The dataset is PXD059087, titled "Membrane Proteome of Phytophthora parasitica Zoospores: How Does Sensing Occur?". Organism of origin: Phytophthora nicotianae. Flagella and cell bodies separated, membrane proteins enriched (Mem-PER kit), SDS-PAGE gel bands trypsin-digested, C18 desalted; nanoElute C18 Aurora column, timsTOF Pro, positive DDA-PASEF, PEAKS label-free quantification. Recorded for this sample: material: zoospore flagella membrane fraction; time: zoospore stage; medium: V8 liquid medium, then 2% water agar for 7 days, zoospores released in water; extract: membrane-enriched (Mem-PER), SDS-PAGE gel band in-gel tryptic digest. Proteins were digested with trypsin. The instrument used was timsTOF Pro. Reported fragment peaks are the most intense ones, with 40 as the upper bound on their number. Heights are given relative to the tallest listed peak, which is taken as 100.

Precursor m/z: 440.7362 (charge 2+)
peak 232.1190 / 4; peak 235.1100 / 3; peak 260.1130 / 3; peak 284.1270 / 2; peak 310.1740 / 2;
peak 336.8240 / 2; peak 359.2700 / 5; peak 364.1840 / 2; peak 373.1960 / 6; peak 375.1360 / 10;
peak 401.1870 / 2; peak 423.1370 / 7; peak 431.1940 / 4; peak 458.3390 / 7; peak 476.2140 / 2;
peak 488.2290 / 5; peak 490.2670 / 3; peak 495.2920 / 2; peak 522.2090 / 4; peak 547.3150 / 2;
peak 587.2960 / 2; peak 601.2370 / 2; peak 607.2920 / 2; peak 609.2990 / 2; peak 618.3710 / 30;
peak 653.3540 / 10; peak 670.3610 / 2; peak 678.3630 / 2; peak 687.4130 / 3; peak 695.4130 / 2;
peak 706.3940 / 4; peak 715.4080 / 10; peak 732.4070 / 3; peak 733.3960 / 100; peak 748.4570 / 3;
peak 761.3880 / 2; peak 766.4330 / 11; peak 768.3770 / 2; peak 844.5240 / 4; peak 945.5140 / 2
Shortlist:
1. FDC(cam)VLVK, 99%
Modifications: carbamidomethylation on C3
Elemental formula: C40H65N9O11S
Monoisotopic mass: 879.4524 Da
Backbone bonds with an ion: 4 of 6
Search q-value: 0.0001
Residues the ladder does not order: L5-K7
Identified fragments: 235.11 (a(2)), 359.27 (y(3)), 373.20 (C(cam)VL internal), 375.14 (DC(cam)V internal), 423.14 (b(3)), 458.34 (y(4)), 522.21 (b(4)), 618.37 (y(5)), 733.40 (y(6))